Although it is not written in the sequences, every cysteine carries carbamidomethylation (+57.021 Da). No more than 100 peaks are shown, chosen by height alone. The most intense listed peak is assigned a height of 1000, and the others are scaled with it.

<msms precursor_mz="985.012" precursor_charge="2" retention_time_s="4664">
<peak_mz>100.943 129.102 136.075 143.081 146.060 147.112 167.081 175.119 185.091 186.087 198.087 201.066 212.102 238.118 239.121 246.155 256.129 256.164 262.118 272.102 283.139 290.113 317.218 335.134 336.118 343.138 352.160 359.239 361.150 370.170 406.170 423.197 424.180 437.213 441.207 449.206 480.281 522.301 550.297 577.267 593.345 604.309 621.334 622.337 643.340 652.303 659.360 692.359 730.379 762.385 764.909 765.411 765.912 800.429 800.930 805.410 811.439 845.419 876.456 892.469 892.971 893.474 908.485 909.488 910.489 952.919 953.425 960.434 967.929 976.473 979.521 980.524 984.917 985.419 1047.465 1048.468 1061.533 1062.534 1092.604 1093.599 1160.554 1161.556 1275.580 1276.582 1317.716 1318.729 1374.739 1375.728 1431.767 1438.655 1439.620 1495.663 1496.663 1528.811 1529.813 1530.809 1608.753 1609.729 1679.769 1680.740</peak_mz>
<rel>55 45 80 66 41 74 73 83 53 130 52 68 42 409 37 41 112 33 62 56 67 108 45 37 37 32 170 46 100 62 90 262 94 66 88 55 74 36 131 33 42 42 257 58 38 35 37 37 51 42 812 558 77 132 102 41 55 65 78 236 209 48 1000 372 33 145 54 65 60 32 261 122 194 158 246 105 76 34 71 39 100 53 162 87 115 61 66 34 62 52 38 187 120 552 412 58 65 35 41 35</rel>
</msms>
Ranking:
  ANPSAPGGPQLAPPAYYGLK: 99%
Modifications: none | Intensity explained: 67% | Cleavages seen: 15 of 19 | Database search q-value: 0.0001 | Observed mass: 1968.009 Da | Residues the ladder does not order: A1-N2, P9-Q10, P14-A15, G18-L19
Annotation:
129.102 → y1-H2O
136.075 → imm Y
147.112 → y1
167.081 → internal PS-H2O
185.091 → internal PS
186.087 → b2
212.102 → internal NP
238.118 → internal PSA-H2O
239.121 → internal PSA-H2O M+1
256.129 → internal PSA
283.139 → b3
317.218 → y3
352.160 → b4-H2O
370.170 → b4
423.197 → b5-H2O
424.180 → b5-NH3
437.213 → internal PGGPQ
441.207 → b5
480.281 → y4
550.297 → internal PGGPQL
577.267 → b7-H2O
643.340 → y5
652.303 → b8
659.360 → y12++
764.909 → y15++
765.411 → y15++ M+1
765.912 → y15++ M+2
800.429 → y16++
800.930 → y16++ M+1
811.439 → y7
892.469 → y18++
892.971 → y18++ M+1
893.474 → y18++ M+2
908.485 → y8
909.488 → y8 M+1
910.489 → y8 M+2
979.521 → y9
980.524 → y9 M+1
1061.533 → b12
1062.534 → b12 M+1
1092.604 → y10
1093.599 → y10 M+1
1317.716 → y12
1318.729 → y12 M+1
1374.739 → y13
1431.767 → y14
1528.811 → y15
1529.813 → y15 M+1
1530.809 → y15 M+2

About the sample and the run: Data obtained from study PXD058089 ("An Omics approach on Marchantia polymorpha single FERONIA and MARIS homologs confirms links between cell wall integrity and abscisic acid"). Sample: Marchantia polymorpha. Conditions of this sample: run type: fraction series; material: thallus with rhizoids; pooled conditions: Tak-1, Tak-2, Mpfer-1, Mpmri-1; extract: strong cation exchange fractionation; fraction: SCX fraction 5. enzyme=trypsin. Acquired on Q Exactive Plus with HCD.